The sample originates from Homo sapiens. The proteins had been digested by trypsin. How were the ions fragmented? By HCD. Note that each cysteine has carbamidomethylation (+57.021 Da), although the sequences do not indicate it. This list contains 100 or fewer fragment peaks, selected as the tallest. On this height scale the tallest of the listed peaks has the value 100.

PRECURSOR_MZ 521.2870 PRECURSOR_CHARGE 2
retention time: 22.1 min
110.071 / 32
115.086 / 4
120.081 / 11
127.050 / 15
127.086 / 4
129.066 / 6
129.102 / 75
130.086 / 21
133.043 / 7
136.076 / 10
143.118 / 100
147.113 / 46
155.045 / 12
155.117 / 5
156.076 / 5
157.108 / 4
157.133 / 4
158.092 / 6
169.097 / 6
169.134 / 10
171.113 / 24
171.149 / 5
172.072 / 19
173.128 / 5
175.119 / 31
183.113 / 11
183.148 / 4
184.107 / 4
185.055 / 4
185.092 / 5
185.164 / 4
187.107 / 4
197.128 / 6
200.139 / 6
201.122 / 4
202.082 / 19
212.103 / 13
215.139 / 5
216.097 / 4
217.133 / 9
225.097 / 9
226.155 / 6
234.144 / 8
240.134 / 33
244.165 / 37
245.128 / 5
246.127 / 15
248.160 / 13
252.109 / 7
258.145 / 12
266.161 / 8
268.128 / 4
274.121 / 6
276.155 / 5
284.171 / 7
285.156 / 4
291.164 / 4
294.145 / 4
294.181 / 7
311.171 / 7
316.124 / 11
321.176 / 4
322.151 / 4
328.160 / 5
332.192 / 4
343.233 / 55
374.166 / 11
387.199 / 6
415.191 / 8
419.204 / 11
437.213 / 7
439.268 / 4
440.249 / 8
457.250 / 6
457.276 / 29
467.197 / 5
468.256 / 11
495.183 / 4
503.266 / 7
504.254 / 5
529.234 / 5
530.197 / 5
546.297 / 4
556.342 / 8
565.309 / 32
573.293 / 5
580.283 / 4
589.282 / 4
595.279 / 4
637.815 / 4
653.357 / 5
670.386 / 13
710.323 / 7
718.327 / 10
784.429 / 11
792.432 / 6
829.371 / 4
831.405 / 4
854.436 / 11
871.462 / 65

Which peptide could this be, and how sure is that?
AVSNNVNPVK (confidence 0.99)

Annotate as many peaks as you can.
129.102 [y1-H2O]; 130.086 [y1-NH3]; 143.118 [a2]; 147.113 [y1]; 171.113 [b2]; 240.134 [b3-H2O]; 258.145 [b3]; 311.171 [int. VNP]; 316.124 [int. SNN]; 328.160 [int. NNV]; 343.233 [y3]; 415.191 [int. VSNN]; 439.268 [y4-H2O]; 440.249 [y4-NH3]; 457.276 [y4]; 556.342 [y5]; 653.357 [y6-NH3]; 670.386 [y6]; 784.429 [y7]; 854.436 [y8-NH3]; 871.462 [y8]

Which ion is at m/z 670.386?
m/z 670.386 represents y6, namely the last 6 residues (NVNPVK), charge 1+.